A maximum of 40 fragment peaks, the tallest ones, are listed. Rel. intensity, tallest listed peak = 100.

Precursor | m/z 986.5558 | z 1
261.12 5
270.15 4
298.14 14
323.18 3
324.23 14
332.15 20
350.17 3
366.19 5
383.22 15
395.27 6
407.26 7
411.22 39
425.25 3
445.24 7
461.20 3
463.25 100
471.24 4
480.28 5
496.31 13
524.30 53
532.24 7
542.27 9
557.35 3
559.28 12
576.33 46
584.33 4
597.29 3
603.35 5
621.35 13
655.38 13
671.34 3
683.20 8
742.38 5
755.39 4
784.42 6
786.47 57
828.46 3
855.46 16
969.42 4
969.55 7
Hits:
- AEPILPYAL (almost certain)
Explained intensity: 82%
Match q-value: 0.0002
Protein match: Zinc transporter ZIP11 (SLC39A11, Q8N1S5)
Measured neutral mass: 985.549 Da
Labelled peaks: {"366.19": "y3 +YAL", "463.25": "y4 +P", "576.33": "y5 +L", "786.47": "y7 +PI", "298.14": "b3 +AEP", "411.22": "b4 +I", "524.30": "b5 +L", "621.35": "b6 +P", "784.42": "b7 +Y", "855.46": "b8 +A", "445.24": "y4-H2O", "603.35": "b6-H2O", "270.15": "a3", "383.22": "a4", "496.31": "a5", "261.12": "int PY", "324.23": "int PIL", "332.15": "int PYA", "584.33": "int PILPY", "655.38": "int PILPYA"}

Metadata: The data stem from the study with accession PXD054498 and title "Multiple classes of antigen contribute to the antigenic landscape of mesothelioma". Derived from Homo sapiens. Experimental condition: material: pleural effusion cells; clinical group: epithelioid malignant pleural mesothelioma; extract: HLA class I peptides (W6/32 immunoprecipitation). Enzyme field: none; sample not digested. The instrument was Bruker Daltonics timsTOF series.